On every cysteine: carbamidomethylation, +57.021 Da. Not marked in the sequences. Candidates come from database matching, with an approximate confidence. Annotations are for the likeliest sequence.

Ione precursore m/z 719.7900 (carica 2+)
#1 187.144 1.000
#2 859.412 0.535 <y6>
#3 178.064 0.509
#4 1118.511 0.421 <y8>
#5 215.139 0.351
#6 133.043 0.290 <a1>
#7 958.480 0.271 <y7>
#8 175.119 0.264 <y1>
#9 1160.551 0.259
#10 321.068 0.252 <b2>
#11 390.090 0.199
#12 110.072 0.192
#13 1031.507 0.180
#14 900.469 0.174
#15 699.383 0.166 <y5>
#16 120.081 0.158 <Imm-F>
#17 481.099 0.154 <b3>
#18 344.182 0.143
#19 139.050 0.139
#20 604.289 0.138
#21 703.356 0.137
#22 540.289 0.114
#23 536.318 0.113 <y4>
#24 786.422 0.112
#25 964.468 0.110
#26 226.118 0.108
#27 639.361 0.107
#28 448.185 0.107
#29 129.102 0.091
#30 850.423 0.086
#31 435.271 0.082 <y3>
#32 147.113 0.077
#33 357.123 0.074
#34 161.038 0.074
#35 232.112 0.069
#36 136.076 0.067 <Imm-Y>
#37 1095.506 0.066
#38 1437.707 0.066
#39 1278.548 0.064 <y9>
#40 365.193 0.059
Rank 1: CCCVCYTFLR
How sure: very strong
Mods: only the fixed ones; Elemental formula: C59H91N17O17S4; Theoretical neutral mass: 1437.5662 Da; Share of listed intensity explained: 37%; Cleavages seen: 8 of 9; Neutral mass: 1437.565 Da; Residues the ladder does not order: F8-L9

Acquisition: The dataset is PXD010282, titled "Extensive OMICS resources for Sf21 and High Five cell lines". The study's record names Spodoptera frugiperda and Trichoplusia ni. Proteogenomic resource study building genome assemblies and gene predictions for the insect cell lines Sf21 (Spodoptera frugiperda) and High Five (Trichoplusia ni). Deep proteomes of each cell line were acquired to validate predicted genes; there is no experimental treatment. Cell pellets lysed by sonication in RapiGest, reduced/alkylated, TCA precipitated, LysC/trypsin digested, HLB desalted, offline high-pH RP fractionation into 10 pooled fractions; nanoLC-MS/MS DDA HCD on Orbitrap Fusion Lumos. Sample conditions: strain: Sf21; material: cells; extract: tryptic peptides, high pH reversed-phase prefractionated; method: MaxQuant Andromeda peak list, HCD FTMS. Digestion: trypsin. The peak lists were processed by MaxQuant, which moves fragments of known charge to their 1+ m/z.